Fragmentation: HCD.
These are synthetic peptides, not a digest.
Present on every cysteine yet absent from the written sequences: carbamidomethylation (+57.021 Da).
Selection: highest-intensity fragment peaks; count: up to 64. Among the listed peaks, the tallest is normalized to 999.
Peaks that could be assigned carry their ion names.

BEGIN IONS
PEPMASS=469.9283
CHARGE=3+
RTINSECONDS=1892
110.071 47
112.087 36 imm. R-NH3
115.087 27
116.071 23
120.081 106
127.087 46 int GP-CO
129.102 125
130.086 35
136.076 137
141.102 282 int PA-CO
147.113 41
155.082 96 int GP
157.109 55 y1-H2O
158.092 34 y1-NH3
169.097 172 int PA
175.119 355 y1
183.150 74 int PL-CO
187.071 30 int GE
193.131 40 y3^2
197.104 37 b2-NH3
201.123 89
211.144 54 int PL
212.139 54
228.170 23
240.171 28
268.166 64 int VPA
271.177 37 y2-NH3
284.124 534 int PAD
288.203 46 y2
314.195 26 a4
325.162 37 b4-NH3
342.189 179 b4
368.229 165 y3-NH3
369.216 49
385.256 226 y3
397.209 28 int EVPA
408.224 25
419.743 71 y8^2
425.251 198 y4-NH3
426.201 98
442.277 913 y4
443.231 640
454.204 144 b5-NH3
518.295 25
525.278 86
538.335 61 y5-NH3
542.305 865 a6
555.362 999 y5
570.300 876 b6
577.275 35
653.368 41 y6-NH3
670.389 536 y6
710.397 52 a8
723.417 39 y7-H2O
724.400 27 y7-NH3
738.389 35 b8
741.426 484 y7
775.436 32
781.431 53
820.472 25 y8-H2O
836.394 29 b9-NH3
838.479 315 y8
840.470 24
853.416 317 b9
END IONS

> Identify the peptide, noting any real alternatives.
RGAGEVPADLGPLR
Confidence: near certain
Alternative assignments: none close

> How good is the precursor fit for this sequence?
The deviation from the calculated m/z of 469.9283 is 0.0 ppm.